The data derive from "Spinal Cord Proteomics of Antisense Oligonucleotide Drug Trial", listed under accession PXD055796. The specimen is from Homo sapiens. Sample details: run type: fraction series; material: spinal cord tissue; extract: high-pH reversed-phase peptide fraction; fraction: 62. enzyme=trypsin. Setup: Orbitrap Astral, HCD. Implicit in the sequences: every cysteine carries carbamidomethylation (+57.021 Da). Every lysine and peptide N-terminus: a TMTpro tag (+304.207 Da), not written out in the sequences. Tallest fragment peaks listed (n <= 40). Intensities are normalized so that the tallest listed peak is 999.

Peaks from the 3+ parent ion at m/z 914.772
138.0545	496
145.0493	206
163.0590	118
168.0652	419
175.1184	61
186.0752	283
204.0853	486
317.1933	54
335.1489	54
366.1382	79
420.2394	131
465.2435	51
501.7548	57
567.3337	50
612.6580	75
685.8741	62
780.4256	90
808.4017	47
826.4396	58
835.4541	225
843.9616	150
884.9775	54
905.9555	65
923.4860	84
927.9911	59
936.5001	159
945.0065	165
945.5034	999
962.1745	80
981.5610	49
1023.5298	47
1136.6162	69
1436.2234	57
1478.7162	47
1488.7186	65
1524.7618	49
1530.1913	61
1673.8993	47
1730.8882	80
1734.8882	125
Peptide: none found